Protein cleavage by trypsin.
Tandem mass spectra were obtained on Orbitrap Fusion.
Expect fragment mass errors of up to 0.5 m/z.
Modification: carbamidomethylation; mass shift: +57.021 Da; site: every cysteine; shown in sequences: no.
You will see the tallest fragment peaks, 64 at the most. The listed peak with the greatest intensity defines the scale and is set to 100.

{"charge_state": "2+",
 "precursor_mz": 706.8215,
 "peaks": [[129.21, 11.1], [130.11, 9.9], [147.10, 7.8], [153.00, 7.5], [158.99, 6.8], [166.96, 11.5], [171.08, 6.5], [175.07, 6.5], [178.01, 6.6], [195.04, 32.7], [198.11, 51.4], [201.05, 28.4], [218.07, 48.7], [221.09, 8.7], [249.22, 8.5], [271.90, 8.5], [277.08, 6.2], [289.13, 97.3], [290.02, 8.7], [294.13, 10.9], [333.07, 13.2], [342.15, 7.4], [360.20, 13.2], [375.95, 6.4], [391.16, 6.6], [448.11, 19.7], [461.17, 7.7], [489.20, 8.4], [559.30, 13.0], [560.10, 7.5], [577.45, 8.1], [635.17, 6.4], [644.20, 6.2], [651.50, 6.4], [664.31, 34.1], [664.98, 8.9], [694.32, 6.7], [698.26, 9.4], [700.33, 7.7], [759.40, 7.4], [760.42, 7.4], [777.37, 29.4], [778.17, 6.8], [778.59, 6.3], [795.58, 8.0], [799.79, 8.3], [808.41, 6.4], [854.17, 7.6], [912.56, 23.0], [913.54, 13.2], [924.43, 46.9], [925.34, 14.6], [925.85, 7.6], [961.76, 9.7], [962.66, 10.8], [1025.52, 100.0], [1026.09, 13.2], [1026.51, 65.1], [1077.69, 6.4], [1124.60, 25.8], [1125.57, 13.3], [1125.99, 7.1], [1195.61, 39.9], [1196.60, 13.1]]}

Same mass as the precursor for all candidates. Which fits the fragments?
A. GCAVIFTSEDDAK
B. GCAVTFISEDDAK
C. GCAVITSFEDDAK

B, namely GCAVTFISEDDAK.

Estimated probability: 0.99
Interpreted peaks:
  147.10 y1
  448.11 y4
  577.45 y5
  664.31 y6
  777.37 y7
  924.43 y8
  1025.52 y9
  1124.60 y10
  1195.61 y11
  289.13 b3
  489.20 b5
  129.21 y1-H2O
  559.30 y5-H2O
  759.40 y7-H2O
  360.20 a4
  461.17 a5
  808.41 a8
  201.05 y2-NH3 or b2-NH3
  218.07 b2 or y2
  333.07 y3 or y6(2+)
  925.34 y8+i
  1125.57 y10+i
  1196.60 y11+i